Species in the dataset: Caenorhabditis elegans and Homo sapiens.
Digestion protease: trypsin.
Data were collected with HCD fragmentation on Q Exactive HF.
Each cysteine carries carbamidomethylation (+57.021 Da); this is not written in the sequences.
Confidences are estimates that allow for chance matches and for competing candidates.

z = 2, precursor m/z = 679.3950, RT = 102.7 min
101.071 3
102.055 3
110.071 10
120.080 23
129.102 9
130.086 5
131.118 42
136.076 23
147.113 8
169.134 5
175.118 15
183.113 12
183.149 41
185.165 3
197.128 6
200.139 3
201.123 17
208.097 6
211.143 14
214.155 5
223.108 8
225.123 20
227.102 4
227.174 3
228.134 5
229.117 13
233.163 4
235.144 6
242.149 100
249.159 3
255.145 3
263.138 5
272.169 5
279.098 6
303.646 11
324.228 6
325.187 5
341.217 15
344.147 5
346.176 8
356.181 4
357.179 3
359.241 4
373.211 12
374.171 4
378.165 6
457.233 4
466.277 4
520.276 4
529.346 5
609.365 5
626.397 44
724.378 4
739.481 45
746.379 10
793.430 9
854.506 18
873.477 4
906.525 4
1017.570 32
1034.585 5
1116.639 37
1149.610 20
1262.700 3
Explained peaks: 175.118 y(1); 359.241 y(3); 529.346 y(5); 626.397 y(6); 739.481 y(7); 854.506 y(8); 1017.570 y(9); 1116.639 y(10); 242.149 b(2); 341.217 b(3); 609.365 y(6)-NH3; 225.123 b(2)-NH3; 214.155 a(2); 183.149 int(LP-CO); 200.139 int(QV-CO); 201.123 int(DL-CO); 211.143 int(LP); 227.174 int(IL); 228.134 int(QV); 229.117 int(DL); 235.144 int(VY-CO); 263.138 int(VY); 279.098 int(YD); 378.165 int(VYD); 101.071 immonium Q; 136.076 immonium Y
Candidate peptides:
  LQVYDLPGILAR (0.99)
PTMs: none | Precursor error: -0.8 ppm | Cleavages seen: 8 of 11 | Organism: Homo sapiens | Residues whose order the peaks leave open: L1-Q2, G8-I9, L10-A11